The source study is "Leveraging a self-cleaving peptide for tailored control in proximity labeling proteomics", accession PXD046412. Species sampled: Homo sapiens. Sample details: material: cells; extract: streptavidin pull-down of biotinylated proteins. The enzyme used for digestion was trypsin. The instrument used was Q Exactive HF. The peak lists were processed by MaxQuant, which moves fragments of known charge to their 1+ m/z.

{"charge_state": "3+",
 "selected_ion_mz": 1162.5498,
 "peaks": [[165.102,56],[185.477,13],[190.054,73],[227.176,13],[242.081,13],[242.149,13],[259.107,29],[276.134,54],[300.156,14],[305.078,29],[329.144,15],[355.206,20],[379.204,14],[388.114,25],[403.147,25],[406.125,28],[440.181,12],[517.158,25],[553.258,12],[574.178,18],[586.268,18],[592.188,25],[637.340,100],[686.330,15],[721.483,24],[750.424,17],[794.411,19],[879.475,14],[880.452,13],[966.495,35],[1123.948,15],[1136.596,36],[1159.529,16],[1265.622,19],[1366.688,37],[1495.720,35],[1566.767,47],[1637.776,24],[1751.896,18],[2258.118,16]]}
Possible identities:
#1 [+42.0106]-M[+15.9949]DTEGFGELLQQAEQLAAETEGISELPHVER (prob. 90%)
PTMs: acetylation on the N-terminus and oxidation on M1; Explained intensity: 57%; Backbone bonds with an ion: 12 of 30; From protein: Nuclear pore complex protein Nup93 (NUP93, Q8N1F7); Residues: 1-31; Organism: Homo sapiens; Neutral mass: 3484.628 Da
Marked peaks:
- 637.340: y5
- 750.424: y6
- 879.475: y7
- 966.495: y8
- 1136.596: y10
- 1366.688: y12
- 1495.720: y13
- 1566.767: y14
- 190.054: b1
- 305.078: b2
- 406.125: b3
- 592.188: b5
- 388.114: b3-H2O
- 517.158: b4-H2O
- 574.178: b5-H2O
- 227.176: internal-LL
- 242.149: internal-LQ
- 300.156: internal-GEL
- 329.144: internal-QAE